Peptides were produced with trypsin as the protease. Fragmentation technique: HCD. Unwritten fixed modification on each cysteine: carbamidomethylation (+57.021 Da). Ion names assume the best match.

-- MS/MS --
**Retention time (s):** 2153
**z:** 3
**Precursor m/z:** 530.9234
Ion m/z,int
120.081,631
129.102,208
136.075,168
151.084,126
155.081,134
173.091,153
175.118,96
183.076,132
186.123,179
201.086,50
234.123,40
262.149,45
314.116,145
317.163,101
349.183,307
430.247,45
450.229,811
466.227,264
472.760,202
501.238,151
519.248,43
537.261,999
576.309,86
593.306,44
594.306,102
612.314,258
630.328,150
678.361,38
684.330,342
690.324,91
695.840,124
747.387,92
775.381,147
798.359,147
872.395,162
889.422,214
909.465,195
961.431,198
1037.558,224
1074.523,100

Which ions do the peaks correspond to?
y1 175.118, y2 262.149, y3 349.183, y4 450.229, y5 537.261, y6 684.330, y7 798.359, y8 961.431, y9 1074.523, y12²⁺ 695.840, b2 201.086, b6 630.328, y5-H2O 519.248, y10-NH3²⁺ 593.306, b2-H2O 183.076, b3-H2O 314.116, b6-H2O 612.314, b7-H2O 775.381, b8-H2O 889.422, a2 173.091, internal-GK 186.123, internal-MGK 317.163, internal-MGKL 430.247, imm(F) 120.081, imm(Y) 136.075

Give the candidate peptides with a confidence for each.
EAMGKLYNFSTSSR 99%

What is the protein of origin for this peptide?
Alpha-protein kinase 1 (ALPK1, Q96QP1), residues 384 to 397.

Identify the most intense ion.
What appears at m/z 537.261 is y5, namely the last 5 residues (STSSR), charge 1+.